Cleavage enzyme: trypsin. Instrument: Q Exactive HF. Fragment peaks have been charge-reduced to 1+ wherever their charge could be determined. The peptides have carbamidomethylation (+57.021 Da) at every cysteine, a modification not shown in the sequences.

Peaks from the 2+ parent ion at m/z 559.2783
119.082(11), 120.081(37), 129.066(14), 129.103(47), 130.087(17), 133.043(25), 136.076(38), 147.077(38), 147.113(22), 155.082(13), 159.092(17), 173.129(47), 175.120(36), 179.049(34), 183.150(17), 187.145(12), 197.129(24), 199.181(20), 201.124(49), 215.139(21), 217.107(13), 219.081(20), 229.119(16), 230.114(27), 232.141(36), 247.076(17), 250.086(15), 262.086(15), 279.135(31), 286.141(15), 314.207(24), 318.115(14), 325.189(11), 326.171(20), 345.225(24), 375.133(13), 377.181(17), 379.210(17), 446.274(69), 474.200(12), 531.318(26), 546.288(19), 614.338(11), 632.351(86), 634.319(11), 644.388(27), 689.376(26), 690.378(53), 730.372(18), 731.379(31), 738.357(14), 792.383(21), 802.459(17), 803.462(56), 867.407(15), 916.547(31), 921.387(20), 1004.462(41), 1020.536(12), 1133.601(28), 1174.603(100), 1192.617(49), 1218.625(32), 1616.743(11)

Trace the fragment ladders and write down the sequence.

For the precursor at m/z 559.2783 in charge state 2+, the neutral mass is 1116.542 Da.

Here is the y series, read from the C-terminus and starting from water plus a proton (19.018):
y1 175.120: +156.102 = R
y2 232.141: +57.021 = G
y3 345.225: +113.084 = L/I
y4 446.274: +101.049 = T
y5 632.351: +186.077 = W
y6 792.383: +160.032 = C(+57.02)
Step from the final y ion to the whole peptide (MH+): 325.17 = unidentified residues

The steps fix [gap 325.17]CWTLGR, where a mass stands for residues that they leave open. Read L as L or I.

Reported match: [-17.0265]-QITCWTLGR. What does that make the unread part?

Gap 325.17 -> [-17.0265]-QIT (325.164)
Whole peptide: calculated 1116.539 Da, measured 1116.542.

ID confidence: 99%
Fragment annotation:
133.043: immonium C(cam)
159.092: immonium W
175.120: y1
197.129: a2
232.141: y2
326.171: b3
345.225: y3
446.274: y4
614.338: y5-18
632.351: y5
792.383: y6